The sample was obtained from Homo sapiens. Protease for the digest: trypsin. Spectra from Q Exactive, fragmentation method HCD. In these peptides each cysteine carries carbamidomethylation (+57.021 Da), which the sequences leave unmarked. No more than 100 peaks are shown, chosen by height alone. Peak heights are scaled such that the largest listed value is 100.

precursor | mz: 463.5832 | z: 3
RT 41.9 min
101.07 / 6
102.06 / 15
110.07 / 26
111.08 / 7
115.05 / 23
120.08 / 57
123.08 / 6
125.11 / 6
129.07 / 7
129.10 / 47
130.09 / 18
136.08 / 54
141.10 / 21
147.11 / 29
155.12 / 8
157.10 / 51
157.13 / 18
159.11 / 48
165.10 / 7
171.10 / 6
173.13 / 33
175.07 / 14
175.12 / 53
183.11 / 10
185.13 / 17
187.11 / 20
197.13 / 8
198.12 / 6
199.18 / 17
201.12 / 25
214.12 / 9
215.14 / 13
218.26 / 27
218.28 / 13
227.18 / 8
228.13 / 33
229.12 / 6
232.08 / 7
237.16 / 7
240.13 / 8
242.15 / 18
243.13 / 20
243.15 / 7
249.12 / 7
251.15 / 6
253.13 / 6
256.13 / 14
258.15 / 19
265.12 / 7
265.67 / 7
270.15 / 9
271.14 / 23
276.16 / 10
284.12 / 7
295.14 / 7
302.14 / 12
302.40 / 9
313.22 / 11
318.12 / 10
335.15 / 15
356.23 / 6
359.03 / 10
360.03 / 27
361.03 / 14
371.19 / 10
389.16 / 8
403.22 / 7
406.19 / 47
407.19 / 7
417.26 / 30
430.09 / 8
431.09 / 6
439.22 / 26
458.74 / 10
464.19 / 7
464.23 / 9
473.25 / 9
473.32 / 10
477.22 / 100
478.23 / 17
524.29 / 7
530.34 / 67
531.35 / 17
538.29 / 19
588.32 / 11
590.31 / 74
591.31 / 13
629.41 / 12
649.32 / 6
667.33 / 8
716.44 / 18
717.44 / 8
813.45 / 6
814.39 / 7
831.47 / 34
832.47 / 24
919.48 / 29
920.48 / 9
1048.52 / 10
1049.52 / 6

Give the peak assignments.
102.06: Imm-E, 129.10: a2, 157.10: b2, 175.12: y1, 228.13: b3, 242.15: int(GAL), 318.12: y2-NH3, 335.15: y2, 371.19: int(GALE), 389.16: y3-NH3, 406.19: y3, 407.19: y3 isotope, 477.22: y4, 478.23: y4 isotope, 590.31: y5, 591.31: y5 isotope, 919.48: y7, 920.48: y7 isotope, 1048.52: y8, 1049.52: y8 isotope

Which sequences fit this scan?
* VGALESK(+114.04)LAACR - 0.99